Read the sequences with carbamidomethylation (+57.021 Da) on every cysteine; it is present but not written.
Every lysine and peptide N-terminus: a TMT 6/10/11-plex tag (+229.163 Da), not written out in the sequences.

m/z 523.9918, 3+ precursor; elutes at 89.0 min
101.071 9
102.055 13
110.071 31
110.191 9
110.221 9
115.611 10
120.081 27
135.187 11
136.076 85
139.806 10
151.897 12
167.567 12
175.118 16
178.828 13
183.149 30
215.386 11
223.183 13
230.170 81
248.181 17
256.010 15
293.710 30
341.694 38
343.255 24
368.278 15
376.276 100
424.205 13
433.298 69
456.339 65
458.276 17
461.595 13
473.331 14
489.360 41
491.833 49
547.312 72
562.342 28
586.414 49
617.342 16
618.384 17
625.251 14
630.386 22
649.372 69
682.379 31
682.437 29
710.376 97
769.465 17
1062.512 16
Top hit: LLPESSQPLK (99%)
Modifications: only the fixed ones
Molecular formula: C66[13C]8H126N14[15N]2O20
Monoisotopic mass: 1568.9543 Da
Precursor mass error: -0.5 ppm
Bonds covered: 7 of 9
From protein: Thioredoxin domain-containing protein (TMX1, A0ABI7WIG3)
Position in protein: 222-231
Observed mass: 1568.954 Da
Stretches of unproven order: P3-E4, S6-Q7
Assigned peaks:
101.071 9 immonium Q
102.055 13 immonium E
110.071 31 unknown
110.191 9 unknown
110.221 9 unknown
115.611 10 unknown
120.081 27 unknown
135.187 11 unknown
136.076 85 unknown
139.806 10 unknown
151.897 12 unknown
167.567 12 unknown
175.118 16 unknown
178.828 13 unknown
183.149 30 unknown
215.386 11 unknown
223.183 13 unknown
230.170 81 whole tag
248.181 17 unknown
256.010 15 unknown
293.710 30 y3²⁺
341.694 38 unknown
343.255 24 b1
368.278 15 unknown
376.276 100 y1
424.205 13 unknown
433.298 69 unknown
456.339 65 b2
458.276 17 unknown
461.595 13 unknown
473.331 14 unknown
489.360 41 y2
491.833 49 unknown
547.312 72 unknown
562.342 28 unknown
586.414 49 y3
617.342 16 unknown
618.384 17 unknown
625.251 14 unknown
630.386 22 unknown
649.372 69 unknown
682.379 31 unknown
682.437 29 b4
710.376 97 unknown
769.465 17 b5
1062.512 16 unknown

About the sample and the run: Sample species: Felis catus. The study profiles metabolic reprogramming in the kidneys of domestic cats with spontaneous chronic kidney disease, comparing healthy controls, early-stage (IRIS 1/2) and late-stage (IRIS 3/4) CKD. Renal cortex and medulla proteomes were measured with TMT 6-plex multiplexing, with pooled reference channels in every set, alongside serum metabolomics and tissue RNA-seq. Conditions of this sample: material: kidney medulla. Peptides were produced with trypsin as the protease. Spectrometer: Orbitrap Fusion Lumos.